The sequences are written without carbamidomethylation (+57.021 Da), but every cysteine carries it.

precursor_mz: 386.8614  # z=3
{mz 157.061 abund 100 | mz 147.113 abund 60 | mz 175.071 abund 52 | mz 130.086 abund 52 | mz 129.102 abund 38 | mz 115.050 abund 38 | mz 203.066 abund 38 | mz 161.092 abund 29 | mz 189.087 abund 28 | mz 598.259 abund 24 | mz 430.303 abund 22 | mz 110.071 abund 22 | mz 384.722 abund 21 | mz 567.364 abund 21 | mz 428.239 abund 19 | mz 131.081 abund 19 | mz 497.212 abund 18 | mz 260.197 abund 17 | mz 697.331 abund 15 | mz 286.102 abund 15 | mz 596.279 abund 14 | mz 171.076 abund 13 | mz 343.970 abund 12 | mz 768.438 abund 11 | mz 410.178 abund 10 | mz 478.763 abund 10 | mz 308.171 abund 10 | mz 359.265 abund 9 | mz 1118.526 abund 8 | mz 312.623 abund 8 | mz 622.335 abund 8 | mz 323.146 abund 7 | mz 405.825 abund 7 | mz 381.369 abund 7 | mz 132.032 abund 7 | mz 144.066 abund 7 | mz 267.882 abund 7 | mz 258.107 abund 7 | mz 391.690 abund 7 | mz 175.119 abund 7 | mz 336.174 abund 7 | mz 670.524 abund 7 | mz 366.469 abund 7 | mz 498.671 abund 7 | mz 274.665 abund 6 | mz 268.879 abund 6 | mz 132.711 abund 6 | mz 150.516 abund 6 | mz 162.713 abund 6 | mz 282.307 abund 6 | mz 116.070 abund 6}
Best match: SDTSSNHAVLK
Chance of being right: 0.99
Modifications: none
Monoisotopic mass: 1157.5677 Da
Error: -4.6 ppm
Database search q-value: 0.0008
Protein: Complement C1q tumor necrosis factor-related protein 3 (C1QTNF3, Q9BXJ4)
Position in protein: 201-211
Precursor neutral mass: 1157.562 Da
Stretches of unproven order: S1-D2, S5-N6
Interpreted peaks:
immonium H: 110.071
y1-H2O: 129.102
y1-NH3: 130.086
y1: 147.113
internal TS-CO: 161.092
internal TS-H2O: 171.076
a2: 175.071
internal TS: 189.087
b2: 203.066
y2: 260.197
b3-H2O: 286.102
internal HAV: 308.171
internal NHA: 323.146
y3: 359.265
y7++: 384.722
internal SNHA: 410.178
y8++: 428.239
y4: 430.303
y9++: 478.763
y5: 567.364
y7: 768.438

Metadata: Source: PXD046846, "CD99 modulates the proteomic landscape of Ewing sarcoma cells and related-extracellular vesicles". The sample was taken from Homo sapiens. The sample: strain: TC-71; material: extracellular vesicles from cell culture medium; health: Ewing sarcoma; medium: IMDM with 10% vesicle-depleted fetal bovine serum; time: 24 h conditioning; extract: RIPA lysate, tryptic digest. Digest: trypsin. What were the spectra measured on? Q Exactive.